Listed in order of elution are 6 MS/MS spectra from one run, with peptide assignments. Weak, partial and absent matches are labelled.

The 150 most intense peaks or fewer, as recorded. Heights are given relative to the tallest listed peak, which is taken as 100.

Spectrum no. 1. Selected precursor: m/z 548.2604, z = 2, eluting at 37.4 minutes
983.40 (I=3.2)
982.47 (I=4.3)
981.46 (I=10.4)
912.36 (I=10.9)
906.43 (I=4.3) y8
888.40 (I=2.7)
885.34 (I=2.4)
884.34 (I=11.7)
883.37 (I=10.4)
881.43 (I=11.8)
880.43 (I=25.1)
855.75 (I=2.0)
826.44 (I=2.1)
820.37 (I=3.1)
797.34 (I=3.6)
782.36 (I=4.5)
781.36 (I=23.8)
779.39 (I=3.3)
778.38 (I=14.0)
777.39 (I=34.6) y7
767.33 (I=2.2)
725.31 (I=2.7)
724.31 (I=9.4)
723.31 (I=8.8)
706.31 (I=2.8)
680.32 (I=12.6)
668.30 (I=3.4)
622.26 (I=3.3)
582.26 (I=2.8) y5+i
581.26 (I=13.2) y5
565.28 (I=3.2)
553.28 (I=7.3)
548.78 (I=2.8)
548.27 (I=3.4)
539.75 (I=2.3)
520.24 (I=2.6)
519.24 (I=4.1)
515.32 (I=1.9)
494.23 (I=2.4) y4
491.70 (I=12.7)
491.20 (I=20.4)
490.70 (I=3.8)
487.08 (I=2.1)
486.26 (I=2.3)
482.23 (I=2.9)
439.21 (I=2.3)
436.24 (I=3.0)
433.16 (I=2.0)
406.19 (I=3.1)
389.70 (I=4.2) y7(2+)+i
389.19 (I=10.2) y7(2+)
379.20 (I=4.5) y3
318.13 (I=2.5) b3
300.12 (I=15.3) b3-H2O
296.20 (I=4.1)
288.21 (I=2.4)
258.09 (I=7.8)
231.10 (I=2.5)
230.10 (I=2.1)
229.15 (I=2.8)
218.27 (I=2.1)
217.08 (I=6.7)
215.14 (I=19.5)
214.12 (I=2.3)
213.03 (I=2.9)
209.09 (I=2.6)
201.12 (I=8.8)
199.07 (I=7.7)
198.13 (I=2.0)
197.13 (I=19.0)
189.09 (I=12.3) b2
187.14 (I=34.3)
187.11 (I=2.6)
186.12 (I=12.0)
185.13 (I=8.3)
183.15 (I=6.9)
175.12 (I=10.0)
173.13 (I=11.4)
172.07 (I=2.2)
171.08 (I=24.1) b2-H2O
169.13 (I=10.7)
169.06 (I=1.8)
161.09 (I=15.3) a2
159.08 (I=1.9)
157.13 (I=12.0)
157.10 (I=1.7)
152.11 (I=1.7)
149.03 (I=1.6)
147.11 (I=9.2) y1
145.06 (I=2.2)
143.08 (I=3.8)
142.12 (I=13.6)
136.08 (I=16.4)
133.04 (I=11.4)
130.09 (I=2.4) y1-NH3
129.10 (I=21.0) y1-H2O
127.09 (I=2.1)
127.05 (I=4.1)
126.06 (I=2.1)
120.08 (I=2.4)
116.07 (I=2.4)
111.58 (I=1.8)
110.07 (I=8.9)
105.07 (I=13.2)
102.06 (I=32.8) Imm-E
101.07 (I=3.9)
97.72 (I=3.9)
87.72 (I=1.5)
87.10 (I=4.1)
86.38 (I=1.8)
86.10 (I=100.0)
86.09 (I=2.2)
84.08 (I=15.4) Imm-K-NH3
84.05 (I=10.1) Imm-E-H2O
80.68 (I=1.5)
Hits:
#1 TSEPVSDTMK with an M+1 precursor	0.99

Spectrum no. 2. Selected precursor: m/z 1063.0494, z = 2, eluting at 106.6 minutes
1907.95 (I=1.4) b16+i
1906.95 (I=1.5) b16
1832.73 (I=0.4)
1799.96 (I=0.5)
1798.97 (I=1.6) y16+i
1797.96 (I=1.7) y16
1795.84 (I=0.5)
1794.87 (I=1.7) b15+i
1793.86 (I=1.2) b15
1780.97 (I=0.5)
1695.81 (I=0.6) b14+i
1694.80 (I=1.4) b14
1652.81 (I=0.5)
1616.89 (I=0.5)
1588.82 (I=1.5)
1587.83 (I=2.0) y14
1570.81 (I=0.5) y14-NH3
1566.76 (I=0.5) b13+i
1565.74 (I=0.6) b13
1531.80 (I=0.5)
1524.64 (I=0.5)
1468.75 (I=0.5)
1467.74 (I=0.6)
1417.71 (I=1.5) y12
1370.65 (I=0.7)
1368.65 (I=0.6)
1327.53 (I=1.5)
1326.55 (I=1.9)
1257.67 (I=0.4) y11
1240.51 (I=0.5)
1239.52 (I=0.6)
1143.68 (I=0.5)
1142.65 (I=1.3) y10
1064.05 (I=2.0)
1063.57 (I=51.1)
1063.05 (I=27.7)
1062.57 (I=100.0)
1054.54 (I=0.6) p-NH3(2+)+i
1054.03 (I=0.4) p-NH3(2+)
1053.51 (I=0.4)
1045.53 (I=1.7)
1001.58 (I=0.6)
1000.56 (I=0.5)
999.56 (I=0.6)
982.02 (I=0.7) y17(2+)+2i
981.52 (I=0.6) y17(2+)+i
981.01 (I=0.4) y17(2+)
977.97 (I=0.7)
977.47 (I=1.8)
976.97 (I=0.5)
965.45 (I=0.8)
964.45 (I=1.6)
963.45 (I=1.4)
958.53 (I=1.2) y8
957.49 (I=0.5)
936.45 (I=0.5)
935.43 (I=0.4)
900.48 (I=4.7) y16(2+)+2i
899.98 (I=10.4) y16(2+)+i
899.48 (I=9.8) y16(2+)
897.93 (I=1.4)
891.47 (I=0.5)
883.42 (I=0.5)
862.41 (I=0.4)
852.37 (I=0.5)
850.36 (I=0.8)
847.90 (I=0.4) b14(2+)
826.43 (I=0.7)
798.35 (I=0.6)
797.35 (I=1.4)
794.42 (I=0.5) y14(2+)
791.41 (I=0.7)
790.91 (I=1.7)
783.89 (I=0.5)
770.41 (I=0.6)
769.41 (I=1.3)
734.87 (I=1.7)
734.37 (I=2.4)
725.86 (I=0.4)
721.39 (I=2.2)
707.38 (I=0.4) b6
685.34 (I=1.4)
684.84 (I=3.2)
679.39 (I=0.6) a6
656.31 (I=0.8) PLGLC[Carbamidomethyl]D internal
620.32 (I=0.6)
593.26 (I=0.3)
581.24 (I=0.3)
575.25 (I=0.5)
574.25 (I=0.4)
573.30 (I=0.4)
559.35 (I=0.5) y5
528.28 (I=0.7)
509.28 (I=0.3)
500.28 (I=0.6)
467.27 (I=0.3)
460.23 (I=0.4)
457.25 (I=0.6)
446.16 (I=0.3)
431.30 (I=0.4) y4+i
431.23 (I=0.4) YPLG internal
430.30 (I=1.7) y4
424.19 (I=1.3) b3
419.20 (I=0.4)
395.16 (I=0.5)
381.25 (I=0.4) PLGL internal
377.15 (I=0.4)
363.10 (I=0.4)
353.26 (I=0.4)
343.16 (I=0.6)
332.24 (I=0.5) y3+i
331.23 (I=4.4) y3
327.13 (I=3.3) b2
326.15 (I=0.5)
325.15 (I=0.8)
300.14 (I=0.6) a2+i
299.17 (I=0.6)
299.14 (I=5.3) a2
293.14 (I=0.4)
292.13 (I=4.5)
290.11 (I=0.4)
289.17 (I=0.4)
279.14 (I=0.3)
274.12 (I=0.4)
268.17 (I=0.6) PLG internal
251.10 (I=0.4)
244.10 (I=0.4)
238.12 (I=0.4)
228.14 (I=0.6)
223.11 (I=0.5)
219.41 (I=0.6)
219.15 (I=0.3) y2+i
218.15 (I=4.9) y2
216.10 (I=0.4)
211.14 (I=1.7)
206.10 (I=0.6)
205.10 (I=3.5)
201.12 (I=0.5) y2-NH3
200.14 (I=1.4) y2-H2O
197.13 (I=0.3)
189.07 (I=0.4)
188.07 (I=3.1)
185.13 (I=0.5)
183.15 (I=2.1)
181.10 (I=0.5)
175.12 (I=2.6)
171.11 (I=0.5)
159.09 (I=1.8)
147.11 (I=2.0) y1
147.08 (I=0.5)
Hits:
#1 YYPLGLC[Carbamidomethyl]DAIRNEEVLAK with an M+1 precursor	0.99

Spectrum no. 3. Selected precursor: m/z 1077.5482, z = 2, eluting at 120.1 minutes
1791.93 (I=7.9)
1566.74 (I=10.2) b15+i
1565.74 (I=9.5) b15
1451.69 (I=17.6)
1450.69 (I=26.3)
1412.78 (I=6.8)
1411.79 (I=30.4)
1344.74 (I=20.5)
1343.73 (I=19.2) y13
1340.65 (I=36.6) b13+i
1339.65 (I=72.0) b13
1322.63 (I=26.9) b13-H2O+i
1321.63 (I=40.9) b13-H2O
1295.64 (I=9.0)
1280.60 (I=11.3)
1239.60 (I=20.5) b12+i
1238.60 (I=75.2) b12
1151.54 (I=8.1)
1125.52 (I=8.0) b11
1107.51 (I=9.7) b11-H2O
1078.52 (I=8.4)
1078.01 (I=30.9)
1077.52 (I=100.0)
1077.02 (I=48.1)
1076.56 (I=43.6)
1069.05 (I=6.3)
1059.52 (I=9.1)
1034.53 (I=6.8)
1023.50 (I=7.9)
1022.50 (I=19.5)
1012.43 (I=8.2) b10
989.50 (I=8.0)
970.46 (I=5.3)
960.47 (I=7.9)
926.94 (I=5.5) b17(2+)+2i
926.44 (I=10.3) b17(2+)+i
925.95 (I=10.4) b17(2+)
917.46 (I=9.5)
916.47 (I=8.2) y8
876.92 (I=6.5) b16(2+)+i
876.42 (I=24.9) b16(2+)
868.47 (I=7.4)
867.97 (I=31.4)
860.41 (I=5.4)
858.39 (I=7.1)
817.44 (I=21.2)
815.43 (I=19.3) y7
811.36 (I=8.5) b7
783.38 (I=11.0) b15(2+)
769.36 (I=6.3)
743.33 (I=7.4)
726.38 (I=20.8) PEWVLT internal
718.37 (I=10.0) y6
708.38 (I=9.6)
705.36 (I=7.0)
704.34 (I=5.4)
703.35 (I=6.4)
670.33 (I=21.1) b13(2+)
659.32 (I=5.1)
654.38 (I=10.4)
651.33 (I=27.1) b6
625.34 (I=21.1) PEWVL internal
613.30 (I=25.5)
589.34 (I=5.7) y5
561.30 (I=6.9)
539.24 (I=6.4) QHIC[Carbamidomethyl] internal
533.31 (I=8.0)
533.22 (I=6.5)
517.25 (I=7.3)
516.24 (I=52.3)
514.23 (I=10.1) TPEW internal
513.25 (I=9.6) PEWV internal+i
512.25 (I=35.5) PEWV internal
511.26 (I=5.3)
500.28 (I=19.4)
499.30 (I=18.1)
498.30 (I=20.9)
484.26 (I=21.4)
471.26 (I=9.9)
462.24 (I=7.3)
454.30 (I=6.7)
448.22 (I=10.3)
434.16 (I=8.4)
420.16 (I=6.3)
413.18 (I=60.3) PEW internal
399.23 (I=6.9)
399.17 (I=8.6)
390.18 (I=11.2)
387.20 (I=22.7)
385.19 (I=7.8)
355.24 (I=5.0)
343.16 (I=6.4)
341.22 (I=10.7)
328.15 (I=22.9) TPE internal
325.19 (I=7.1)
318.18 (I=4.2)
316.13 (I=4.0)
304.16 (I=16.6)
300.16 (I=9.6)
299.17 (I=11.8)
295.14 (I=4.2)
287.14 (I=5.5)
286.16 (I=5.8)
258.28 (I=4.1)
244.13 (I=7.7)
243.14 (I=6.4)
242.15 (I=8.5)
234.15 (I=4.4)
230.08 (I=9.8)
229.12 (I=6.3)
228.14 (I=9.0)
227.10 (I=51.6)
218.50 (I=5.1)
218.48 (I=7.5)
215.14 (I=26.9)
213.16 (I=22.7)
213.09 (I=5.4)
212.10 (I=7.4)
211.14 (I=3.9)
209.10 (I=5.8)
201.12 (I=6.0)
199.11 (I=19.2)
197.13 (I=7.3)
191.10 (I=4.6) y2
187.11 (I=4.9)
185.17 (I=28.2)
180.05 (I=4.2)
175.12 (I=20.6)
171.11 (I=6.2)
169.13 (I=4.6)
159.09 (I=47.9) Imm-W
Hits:
#1 TNGQHIC[Carbamidomethyl]GGSLITPEWVLTA	0.99

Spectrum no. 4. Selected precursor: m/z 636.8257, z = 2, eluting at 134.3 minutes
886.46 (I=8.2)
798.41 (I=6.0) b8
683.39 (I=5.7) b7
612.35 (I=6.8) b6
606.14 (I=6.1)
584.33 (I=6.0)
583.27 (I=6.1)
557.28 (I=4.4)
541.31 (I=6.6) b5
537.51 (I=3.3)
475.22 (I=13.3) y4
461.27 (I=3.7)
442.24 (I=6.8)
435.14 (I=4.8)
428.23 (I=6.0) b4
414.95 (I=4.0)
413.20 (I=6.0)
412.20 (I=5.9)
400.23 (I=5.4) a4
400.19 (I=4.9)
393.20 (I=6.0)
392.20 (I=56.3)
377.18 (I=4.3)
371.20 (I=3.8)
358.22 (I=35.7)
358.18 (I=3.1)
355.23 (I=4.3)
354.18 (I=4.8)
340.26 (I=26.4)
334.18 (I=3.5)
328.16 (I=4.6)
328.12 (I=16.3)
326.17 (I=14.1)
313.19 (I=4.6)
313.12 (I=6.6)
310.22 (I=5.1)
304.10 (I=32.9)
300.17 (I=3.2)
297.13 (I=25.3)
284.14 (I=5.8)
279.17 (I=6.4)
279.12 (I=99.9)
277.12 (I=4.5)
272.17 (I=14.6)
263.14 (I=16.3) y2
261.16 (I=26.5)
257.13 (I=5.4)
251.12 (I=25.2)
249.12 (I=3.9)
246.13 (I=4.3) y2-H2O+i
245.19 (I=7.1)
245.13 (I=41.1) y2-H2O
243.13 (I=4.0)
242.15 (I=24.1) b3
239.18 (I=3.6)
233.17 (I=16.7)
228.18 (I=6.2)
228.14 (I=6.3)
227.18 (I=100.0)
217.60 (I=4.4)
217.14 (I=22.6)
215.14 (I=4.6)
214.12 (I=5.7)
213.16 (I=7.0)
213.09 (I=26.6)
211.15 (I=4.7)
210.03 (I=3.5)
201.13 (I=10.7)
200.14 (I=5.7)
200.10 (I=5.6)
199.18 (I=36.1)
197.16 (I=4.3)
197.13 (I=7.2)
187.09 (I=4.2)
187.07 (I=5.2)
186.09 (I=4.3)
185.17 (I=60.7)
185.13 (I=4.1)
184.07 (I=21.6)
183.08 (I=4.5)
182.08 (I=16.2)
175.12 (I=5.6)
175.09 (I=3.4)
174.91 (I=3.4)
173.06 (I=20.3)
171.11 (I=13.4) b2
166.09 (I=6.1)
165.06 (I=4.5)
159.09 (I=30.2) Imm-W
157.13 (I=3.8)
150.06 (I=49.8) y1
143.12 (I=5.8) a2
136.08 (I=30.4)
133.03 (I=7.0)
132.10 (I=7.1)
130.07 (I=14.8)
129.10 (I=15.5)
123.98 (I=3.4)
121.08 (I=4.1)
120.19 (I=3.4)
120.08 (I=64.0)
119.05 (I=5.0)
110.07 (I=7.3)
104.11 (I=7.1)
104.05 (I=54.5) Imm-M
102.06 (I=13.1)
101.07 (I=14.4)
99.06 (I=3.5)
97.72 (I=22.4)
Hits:
#1 AVAWLAADPDIM	0.95

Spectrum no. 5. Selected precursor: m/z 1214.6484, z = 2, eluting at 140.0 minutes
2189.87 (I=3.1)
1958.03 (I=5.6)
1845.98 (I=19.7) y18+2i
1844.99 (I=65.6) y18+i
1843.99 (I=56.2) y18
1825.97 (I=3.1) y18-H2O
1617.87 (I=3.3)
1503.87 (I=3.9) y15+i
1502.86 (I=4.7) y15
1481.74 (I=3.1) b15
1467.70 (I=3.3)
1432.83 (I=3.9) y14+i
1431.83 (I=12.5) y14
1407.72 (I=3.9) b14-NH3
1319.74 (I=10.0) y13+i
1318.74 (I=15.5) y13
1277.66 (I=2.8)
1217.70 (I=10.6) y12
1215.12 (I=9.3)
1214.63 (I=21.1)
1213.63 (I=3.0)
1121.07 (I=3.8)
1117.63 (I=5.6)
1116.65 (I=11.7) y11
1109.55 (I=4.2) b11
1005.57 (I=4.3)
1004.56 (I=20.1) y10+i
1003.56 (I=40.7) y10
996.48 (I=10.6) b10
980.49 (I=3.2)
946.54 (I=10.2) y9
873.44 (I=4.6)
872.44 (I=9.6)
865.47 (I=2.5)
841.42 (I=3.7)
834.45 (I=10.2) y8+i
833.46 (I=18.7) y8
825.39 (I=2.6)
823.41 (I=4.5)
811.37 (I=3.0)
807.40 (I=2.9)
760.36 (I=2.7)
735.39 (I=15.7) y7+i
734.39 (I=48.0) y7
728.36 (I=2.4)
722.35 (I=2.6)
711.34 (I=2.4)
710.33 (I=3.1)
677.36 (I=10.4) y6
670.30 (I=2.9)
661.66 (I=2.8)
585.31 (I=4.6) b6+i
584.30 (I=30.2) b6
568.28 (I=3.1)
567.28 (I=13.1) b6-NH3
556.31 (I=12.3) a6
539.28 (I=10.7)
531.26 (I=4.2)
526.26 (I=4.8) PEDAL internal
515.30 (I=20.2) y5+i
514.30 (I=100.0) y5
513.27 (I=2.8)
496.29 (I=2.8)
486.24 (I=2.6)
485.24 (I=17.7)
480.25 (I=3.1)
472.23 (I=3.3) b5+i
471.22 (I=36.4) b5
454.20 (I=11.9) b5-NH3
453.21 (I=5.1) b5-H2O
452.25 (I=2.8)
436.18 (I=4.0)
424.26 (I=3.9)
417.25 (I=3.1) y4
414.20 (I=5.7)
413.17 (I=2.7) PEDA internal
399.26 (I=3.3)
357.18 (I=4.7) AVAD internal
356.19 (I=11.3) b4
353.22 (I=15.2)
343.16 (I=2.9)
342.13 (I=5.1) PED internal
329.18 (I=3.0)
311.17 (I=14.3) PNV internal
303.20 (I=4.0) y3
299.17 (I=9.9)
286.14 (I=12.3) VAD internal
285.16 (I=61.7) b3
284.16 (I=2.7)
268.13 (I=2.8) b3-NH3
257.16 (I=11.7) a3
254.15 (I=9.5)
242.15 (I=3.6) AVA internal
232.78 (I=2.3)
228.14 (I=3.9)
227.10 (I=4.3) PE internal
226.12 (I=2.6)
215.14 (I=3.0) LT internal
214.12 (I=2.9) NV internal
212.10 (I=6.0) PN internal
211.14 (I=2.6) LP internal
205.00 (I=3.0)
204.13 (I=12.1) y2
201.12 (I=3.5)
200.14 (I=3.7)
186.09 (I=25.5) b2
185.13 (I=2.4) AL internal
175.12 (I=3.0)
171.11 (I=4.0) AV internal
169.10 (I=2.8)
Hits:
#1 NAVADLPEDALTTIGLVGYPNVGK with an M+1 precursor	0.99

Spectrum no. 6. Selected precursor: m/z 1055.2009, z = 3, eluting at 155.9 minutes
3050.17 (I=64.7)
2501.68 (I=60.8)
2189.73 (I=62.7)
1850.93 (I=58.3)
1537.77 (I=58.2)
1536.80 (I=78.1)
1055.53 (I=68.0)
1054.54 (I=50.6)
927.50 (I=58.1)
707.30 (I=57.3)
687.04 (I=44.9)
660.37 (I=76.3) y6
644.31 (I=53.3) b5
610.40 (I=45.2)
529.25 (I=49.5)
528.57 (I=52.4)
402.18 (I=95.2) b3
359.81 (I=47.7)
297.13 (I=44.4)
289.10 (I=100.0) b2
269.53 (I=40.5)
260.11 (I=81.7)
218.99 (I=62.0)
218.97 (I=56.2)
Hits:
#1 C[Carbamidomethyl]QLIEGQLEDAEQQLEFLNEIQQSIGK with an M+3 precursor	0.55

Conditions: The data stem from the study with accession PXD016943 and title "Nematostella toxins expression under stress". Species of origin: Nematostella vectensis. Three female polyps per tube frozen in liquid nitrogen, lysed in 8 M urea/400 mM ammonium bicarbonate, centrifuged, BCA assay; 10 µg protein analysed by LC-MS/MS on Q Exactive Plus, label-free quantification, technical triplicates. Sample details: material: whole polyps (3 females pooled); strain: North Carolina population; treatment: control (20 °C, normal conditions). The protease used was trypsin. Fragmented using HCD.